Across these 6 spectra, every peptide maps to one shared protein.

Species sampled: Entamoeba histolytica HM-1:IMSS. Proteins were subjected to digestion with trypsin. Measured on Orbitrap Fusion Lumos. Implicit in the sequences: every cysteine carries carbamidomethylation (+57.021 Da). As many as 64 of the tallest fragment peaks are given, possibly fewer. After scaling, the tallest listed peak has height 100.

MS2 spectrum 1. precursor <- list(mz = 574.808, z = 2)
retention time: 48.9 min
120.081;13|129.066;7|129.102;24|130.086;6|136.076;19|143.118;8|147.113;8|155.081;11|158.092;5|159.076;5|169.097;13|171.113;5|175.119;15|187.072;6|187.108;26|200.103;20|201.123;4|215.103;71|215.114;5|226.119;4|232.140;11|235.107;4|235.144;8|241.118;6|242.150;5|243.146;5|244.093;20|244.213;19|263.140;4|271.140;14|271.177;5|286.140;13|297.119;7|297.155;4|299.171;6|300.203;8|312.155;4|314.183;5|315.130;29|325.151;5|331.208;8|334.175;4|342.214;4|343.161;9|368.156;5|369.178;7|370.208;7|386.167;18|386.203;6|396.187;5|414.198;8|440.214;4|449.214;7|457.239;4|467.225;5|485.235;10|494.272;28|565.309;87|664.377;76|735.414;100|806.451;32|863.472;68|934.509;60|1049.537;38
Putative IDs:
1) VDAGAAVAYVGR, probability 99%
Labelled peaks:
ion	m/z
y7	735.414
y5	565.309
y6	664.377
b2	215.103
y9	863.472
y10	934.509
y11	1049.537
y8	806.451
internal DAGA	315.130
y4	494.272
a2	187.108
internal AGA	200.103
internal DAG	244.093
Y immonium	136.076
y1	175.119
internal AGAA	271.140
b3	286.140
y2	232.140
b6	485.235
b4	343.161
internal AV-CO	143.118
internal YV-CO	235.144
b5	414.198
y3	331.208
internal AG	129.066
internal DA	187.072
a5	386.203
internal GAAV	299.171
internal DA-CO	159.076
internal AV	171.113
b4-H2O	325.151
y1-NH3	158.092
b5-H2O	396.187
b6-H2O	467.225
y3-NH3	314.183
y2-NH3	215.114
internal AAV	242.150
a6	457.239
internal VAY	334.175
internal YV	263.140
internal AY	235.107

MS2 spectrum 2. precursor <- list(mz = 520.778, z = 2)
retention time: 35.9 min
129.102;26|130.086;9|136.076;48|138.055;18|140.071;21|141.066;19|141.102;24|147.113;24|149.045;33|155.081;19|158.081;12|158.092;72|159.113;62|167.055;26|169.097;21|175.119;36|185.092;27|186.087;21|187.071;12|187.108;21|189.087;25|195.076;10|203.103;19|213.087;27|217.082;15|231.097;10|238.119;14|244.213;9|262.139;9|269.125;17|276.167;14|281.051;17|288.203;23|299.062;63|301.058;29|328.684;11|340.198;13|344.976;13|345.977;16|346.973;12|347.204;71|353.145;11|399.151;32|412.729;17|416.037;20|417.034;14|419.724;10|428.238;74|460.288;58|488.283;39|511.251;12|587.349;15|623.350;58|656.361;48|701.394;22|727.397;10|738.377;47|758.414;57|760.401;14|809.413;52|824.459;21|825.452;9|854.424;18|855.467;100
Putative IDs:
1) NAPGNVAEIR, probability 99%
Labelled peaks:
ion	m/z
y8	855.467
y8++	428.238
a2	158.092
y7	758.414
y4	488.283
y1	175.119
y2	288.203
y6	701.394
b2	186.087
internal PGN	269.125
y5	587.349
y8-NH3++	419.724
Apparently also in the isolation window: ETADYIATR/2 at m/z 520.26, with b2 231.097, y2 276.167, y3 347.204, y4 460.288, y5 623.350, y6 738.377, y7 809.413

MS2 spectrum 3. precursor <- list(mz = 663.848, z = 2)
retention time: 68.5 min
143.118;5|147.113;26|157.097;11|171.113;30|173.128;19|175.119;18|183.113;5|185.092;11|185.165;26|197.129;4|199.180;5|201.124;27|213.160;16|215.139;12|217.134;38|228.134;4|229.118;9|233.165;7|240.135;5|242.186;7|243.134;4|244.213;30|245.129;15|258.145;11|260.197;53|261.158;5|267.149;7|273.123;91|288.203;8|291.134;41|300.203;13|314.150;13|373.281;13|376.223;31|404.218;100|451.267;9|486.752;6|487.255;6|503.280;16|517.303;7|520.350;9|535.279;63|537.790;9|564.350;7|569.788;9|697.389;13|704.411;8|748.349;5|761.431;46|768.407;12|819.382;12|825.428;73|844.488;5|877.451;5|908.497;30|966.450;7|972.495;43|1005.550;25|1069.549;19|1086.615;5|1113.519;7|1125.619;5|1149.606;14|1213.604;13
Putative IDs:
1) IGSPFGGM(+15.99)IYLR, probability 99%
Labelled peaks:
ion	m/z
y7	825.428
y9++	535.279
y7-CH4SO	761.431
y8	972.495
b2	171.113
y8-CH4SO	908.497
y9-CH4SO	1005.550
y9	1069.549
y1	175.119
y9-CH4SO++	503.280
y11-CH4SO	1149.606
y11	1213.604
y6	768.407
b3	258.145
y3	451.267
y10-H2O++	569.788
y6-CH4SO	704.411
y2	288.203
y4	564.350
y8++ 13C	487.255
y8++	486.752
a2	143.118
b3-H2O	240.135

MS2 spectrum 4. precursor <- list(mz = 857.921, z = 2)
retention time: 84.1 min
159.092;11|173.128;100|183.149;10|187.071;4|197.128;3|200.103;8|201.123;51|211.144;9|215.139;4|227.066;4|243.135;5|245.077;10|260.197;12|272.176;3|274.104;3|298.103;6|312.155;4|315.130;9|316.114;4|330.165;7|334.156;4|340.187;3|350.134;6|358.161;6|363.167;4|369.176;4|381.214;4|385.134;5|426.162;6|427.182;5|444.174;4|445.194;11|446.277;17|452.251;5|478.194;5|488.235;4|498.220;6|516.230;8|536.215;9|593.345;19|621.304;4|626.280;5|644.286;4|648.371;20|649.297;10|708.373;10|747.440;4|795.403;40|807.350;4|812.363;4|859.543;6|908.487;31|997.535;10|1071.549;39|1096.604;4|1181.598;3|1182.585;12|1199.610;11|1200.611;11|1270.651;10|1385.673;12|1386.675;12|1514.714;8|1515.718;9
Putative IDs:
1) SLEDAQYISDFWLK, probability 99%
Labelled peaks:
ion	m/z
a2	173.128
b2	201.123
y6	795.403
y8	1071.549
y7	908.487
y4	593.345
y3	446.277
y11 13C	1386.675
y2	260.197
y9-NH3	1182.585
y11	1385.673
y9 13C	1200.611
b4	445.194
W immonium	159.092
y9	1199.610
y10	1270.651
internal ED	245.077
y5	708.373
internal SDFW	536.215
internal DAQ	315.130
y12 13C	1515.718
y12	1514.714
b5	516.230
internal AQ	200.103
b3	330.165
internal EDA-H2O	298.103
b5-H2O	498.220
internal SDF	350.134
internal LED	358.161
b6-H2O	626.280
b4-H2O	427.182
internal DAQY	478.194
internal LE	243.135
internal EDAQ	444.174
internal FW	334.156
internal EDA	316.114
internal AQY	363.167
internal LE-CO	215.139
internal DA	187.071
b7	807.350
b3-H2O	312.155
b6	644.286
internal ED-H2O	227.066
a5	488.235
y9-H2O	1181.598
Apparently also in the isolation window: LPIEGEEGKFYTLVSYVPVASFK/3 at m/z 858.46, with b2 211.144, y3 381.214, y4 452.251, y6 648.371, y7 747.440, y9 997.535, y10 1096.604

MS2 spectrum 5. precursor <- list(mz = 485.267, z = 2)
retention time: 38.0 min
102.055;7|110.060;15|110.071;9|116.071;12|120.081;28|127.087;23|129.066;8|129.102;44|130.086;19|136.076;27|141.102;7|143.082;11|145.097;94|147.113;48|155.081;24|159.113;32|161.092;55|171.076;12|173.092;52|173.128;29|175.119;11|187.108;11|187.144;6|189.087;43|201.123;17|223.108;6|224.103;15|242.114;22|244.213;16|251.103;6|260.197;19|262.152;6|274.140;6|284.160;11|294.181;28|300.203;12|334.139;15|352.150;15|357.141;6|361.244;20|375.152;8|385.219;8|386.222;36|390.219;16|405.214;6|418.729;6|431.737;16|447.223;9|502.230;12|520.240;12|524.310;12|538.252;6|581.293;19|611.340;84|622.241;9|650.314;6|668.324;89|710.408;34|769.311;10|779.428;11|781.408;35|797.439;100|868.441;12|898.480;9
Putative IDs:
1) ATSVSYTIK, probability 99%
Labelled peaks:
ion	m/z
y7	797.439
a2	145.097
y5	611.340
internal TS-CO	161.092
b2	173.092
y1	147.113
y1-H2O	129.102
internal TS	189.087
y6	710.408
internal SV-CO	159.113
Y immonium	136.076
b2-H2O	155.081
b3-H2O	242.114
y3	361.244
y2	260.197
y1-NH3	130.086
y7-H2O++	390.219
internal SYT	352.150
internal SYT-H2O	334.139
y4	524.310
internal TS-H2O	171.076
internal SV	187.108
y7-H2O	779.428
y8	898.480
internal SY-CO	223.108
internal SVS	274.140
internal SY	251.103

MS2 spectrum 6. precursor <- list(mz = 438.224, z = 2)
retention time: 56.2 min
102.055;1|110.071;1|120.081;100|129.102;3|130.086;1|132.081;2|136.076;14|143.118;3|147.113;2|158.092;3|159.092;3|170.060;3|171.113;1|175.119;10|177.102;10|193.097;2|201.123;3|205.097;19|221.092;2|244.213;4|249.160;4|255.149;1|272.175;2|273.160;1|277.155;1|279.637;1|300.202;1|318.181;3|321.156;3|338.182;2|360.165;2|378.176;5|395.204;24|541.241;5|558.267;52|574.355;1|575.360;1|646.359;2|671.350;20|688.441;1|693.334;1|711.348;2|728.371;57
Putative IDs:
1) FGLYGYR, probability 99%
Labelled peaks:
ion	m/z
F immonium	120.081
y6	728.371
y4	558.267
y3	395.204
y5	671.350
b2	205.097
Y immonium	136.076
a2	177.102
y1	175.119
y4-NH3	541.241
y3-NH3	378.176
internal LY-CO	249.160
y2-NH3	321.156
b3	318.181
y1-NH3	158.092
internal GL-CO	143.118
internal YG	221.092
internal YG-CO	193.097
y2	338.182
y6-NH3	711.348
internal LY	277.155
internal GL	171.113
y4++	279.637

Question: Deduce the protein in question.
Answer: Antigenic protein P1 (EHI_015380, P20302).

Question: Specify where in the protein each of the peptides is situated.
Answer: IGSPFGGMIYLR (238-249), NAPGNVAEIR (287-296), SLEDAQYISDFWLK (311-324), VDAGAAVAYVGR (348-359), ATSVSYTIK (587-595), FGLYGYR (1042-1048).

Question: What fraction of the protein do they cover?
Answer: 64 of 1113 residues covered (6%).